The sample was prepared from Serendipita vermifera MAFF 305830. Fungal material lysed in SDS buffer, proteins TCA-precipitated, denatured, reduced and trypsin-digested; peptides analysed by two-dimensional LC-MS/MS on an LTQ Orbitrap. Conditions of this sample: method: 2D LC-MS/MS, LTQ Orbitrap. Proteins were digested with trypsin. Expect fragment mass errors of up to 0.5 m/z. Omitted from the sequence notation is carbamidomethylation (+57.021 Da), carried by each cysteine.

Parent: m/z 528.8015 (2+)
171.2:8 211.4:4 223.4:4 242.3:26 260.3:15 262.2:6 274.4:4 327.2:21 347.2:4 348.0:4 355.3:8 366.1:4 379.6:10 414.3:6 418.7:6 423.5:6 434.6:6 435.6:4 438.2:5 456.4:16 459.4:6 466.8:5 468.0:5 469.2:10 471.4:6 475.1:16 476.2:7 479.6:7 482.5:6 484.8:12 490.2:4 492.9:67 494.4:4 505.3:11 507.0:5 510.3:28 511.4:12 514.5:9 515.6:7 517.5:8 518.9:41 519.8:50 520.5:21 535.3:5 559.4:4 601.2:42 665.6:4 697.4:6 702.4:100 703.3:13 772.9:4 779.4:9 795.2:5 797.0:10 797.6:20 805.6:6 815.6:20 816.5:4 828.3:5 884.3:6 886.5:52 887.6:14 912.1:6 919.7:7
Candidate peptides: {"VAAITPEDLK": "99%"}
Chemical formula: C47H81N11O16 | Error: +2.1 ppm | Intensity explained: 50% | Cleavages seen: 5 of 9 | Source protein: 5-methyltetrahydropteroyltriglutamate--homocysteine S-methyltransferase (M408DRAFT_67761, A0A0C3AYI7) | Location: 406-415 | Species: Serendipita vermifera | Measured neutral mass: 1055.588 Da
Peak identities:
171.2 b2
242.3 b3
260.3 y2
327.2 a4
355.3 b4
438.2 b5-H2O
456.4 b5
519.8 precursor-H2O^2
535.3 b6-H2O
601.2 y5
702.4 y6
703.3 y6 13C
779.4 b8-H2O
797.6 b8 or y7-H2O
815.6 y7
816.5 y7 13C
886.5 y8
887.6 y8 13C